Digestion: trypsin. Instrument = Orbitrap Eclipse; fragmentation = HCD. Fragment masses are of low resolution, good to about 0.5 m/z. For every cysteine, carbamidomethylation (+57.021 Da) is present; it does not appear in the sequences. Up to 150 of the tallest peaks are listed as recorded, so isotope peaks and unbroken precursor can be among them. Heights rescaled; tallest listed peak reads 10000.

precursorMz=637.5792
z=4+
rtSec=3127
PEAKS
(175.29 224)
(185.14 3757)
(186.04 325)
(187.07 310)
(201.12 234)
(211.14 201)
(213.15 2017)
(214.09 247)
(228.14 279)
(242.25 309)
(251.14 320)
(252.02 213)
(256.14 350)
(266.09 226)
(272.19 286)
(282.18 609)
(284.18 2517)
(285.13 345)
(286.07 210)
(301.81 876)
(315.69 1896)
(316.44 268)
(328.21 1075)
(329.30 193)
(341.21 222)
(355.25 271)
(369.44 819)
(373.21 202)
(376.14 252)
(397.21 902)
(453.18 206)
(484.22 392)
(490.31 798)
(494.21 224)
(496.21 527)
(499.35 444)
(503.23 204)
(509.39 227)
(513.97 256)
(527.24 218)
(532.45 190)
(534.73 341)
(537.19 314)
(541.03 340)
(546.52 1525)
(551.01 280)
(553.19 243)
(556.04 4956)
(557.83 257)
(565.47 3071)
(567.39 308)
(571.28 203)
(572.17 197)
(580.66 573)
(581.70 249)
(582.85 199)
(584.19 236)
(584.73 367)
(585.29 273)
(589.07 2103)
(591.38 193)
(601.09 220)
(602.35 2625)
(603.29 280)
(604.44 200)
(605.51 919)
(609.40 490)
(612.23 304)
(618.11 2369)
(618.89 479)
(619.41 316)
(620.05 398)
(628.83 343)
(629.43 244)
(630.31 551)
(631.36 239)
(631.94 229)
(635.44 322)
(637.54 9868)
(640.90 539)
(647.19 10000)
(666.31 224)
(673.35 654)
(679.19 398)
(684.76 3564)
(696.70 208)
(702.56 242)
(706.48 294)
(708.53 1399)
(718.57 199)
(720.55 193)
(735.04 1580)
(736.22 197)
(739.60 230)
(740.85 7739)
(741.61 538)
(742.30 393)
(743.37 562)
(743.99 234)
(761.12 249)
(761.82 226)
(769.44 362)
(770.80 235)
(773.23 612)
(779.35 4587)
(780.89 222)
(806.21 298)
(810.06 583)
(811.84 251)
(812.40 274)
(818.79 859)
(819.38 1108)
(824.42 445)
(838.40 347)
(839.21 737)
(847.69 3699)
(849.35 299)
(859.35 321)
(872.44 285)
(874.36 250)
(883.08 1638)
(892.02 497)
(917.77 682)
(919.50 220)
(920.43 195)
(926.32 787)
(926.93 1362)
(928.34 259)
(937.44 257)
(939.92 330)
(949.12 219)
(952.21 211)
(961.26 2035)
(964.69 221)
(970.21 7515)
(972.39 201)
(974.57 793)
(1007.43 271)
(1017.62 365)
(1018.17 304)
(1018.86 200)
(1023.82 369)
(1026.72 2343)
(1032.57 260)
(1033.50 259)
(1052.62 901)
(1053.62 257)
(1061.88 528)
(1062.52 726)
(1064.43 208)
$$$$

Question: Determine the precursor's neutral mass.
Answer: First m/z − 1.00728, then × 4: 2546.288 Da.

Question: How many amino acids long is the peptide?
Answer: Length: 24 residues.

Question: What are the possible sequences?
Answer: IVDPAISSAGPAGSYRPYDEGLRR
Assignment confidence: 99%

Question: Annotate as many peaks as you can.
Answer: a2+ (185.14), b2+ (213.15), y5++ (315.69), b3+ (328.21), a4+ (397.21), b5+ (496.21), y14+++ (546.52), y15+++ (565.47), y16+++ (589.07), b6+ (609.40), y17+++ (618.11), y5+ (630.31), y5+ M+1 (631.36), y18+++ (647.19), y19+++ or b15-H2O++ (684.76), y20+++ (708.53), y12++ (735.04), y21+++ (740.85), y22+++ (779.35), y14++ (819.38), y15++ (847.69), y16++ (883.08), y17++ (926.93), y18-H2O++ (961.26), y18++ (970.21), y19++ (1026.72), b21++ (1052.62)

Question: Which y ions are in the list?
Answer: y5, y12, y14, y15, y16, y17, y18, y19, y20, y21 and y22.